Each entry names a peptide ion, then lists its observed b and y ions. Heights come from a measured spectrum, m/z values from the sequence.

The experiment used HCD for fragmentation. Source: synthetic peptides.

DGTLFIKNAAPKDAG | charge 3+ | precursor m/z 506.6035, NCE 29
[
[147.076,2] (y2)
[173.056,6] (b2)
[244.129,12] (y5++)
[262.103,1] (y3)
[274.103,19] (b3)
[279.648,2] (y6++)
[387.187,4] (b4)
[390.198,7] (y4)
[436.235,18] (y9++)
[445.243,4] (b8++)
[480.761,5] (b9++)
[487.251,100] (y5)
[492.777,10] (y10++)
[534.256,5] (b5)
[558.288,18] (y6)
[566.311,34] (y11++)
[622.854,20] (y12++)
[629.325,12] (y7)
[647.340,3] (b6)
[673.377,6] (y13++)
[701.888,2] (y14++)
[743.368,10] (y8)
[775.435,1] (b7)
[871.463,7] (y9)
[889.478,7] (b8)
[960.515,7] (b9)
[984.547,1] (y10)
]

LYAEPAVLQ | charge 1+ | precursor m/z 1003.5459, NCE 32
[
[147.076,25] (y1)
[260.160,36] (y2)
[277.155,43] (b2)
[348.192,48] (b3)
[359.229,14] (y3)
[477.234,29] (b4)
[527.319,100] (y5)
[574.287,4] (b5)
[645.324,23] (b6)
[744.393,27] (b7)
[857.477,6] (b8)
]

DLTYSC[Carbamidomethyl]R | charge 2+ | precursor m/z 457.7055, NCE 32
[
[175.119,14] (y1)
[229.118,32] (b2)
[293.126,3] (y4++)
[330.166,8] (b3)
[335.150,9] (y2)
[343.650,1] (y5++)
[422.182,64] (y3)
[585.245,62] (y4)
[686.293,100] (y5)
]

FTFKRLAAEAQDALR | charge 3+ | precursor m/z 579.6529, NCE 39
[
[175.119,77] (y1)
[249.123,28] (b2)
[288.203,12] (y2)
[301.666,2] (y5++)
[337.185,1] (y6++)
[340.698,5] (b5++)
[359.240,100] (y3)
[397.240,2] (b6++)
[432.758,2] (b7++)
[468.277,2] (b8++)
[474.267,52] (y4)
[524.287,2] (b4)
[532.798,5] (b9++)
[568.317,3] (b10++)
[602.326,37] (y5)
[607.336,15] (y11++)
[632.346,2] (b11++)
[671.383,36] (y12++)
[673.363,44] (y6)
[680.388,3] (b5)
[689.859,2] (b12++)
[744.918,95] (y13++)
[795.442,63] (y14++)
[802.405,19] (y7)
[864.509,3] (b7)
[873.442,15] (y8)
[935.546,3] (b8)
[944.480,10] (y9)
[1057.564,10] (y10)
[1064.589,6] (b9)
[1135.626,2] (b10)
]

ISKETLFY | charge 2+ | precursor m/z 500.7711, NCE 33
[
[182.081,100] (y1)
[201.123,6] (b2)
[280.158,2] (b5++)
[329.150,42] (y2)
[329.218,4] (b3)
[458.261,16] (b4)
[559.309,39] (b5)
[672.393,36] (b6)
[800.419,14] (y6)
[819.461,12] (b7)
[887.451,32] (y7)
]

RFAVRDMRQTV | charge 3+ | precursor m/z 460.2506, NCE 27
[
[118.086,25] (y1)
[219.134,25] (y2)
[315.695,25] (b5++)
[373.209,100] (b6++)
[375.214,33] (b3)
[438.729,8] (b7++)
[474.282,17] (b4)
[503.294,17] (y4)
[516.780,33] (b8++)
[538.287,25] (y9++)
[611.822,58] (y10++)
[634.334,67] (y5)
[749.361,25] (y6)
]

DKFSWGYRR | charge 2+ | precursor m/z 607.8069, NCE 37
[
[175.119,64] (y1)
[244.129,24] (b2)
[331.220,1] (y2)
[369.196,6] (y5++)
[391.198,20] (b3)
[412.712,9] (y6++)
[478.230,5] (b4)
[486.246,20] (y7++)
[494.283,1] (y3)
[550.293,100] (y8++)
[551.305,11] (y4)
[664.309,2] (b5)
[737.384,7] (y5)
[824.416,15] (y6)
[971.485,8] (y7)
[1040.495,4] (b8)
]

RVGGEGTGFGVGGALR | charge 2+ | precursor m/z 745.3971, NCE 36
[
[175.119,100] (y1)
[288.203,6] (y2)
[416.262,3] (y4)
[459.725,9] (b10++)
[473.283,12] (y5)
[499.262,22] (b5)
[537.770,10] (b12++)
[556.284,6] (b6)
[566.281,5] (b13++)
[572.352,3] (y6)
[629.373,18] (y7)
[657.331,4] (b7)
[658.341,3] (b15++)
[714.353,23] (b8)
[776.441,5] (y8)
[833.463,29] (y9)
[861.421,17] (b9)
[918.443,55] (b10)
[991.532,45] (y11)
[1017.511,19] (b11)
[1074.533,10] (b12)
[1131.554,20] (b13)
[1177.596,4] (y13)
[1202.591,30] (b14)
[1234.617,52] (y14)
[1315.675,16] (b15)
[1333.686,29] (y15)
]

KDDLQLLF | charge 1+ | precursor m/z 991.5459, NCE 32
[
[244.129,23] (b2)
[359.156,40] (b3)
[600.299,47] (b5)
[713.383,100] (b6)
[826.467,54] (b7)
]

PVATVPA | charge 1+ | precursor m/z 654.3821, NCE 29
[
[187.108,11] (y2)
[197.128,8] (b2)
[268.166,31] (b3)
[286.176,5] (y3)
[369.213,39] (b4)
[468.282,100] (b5)
]

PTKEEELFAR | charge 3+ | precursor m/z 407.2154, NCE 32
[
[175.119,40] (y1)
[197.116,2] (y3++)
[199.108,5] (b2)
[228.626,1] (b4++)
[246.156,35] (y2)
[293.148,2] (b5++)
[327.203,4] (b3)
[357.669,3] (b6++)
[393.224,100] (y3)
[414.211,2] (b7++)
[456.245,6] (b4)
[506.309,45] (y4)
[511.269,6] (y8++)
[561.793,4] (y9++)
[585.288,5] (b5)
[635.351,17] (y5)
[714.330,8] (b6)
[764.394,16] (y6)
[827.415,1] (b7)
[893.436,35] (y7)
]

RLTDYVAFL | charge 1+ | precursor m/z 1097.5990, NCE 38
[
[270.192,5] (b2)
[279.170,2] (y2)
[371.240,10] (b3)
[486.267,100] (b4)
[649.330,9] (b5)
[748.399,3] (b6)
[819.436,6] (b7)
[966.504,6] (b8)
]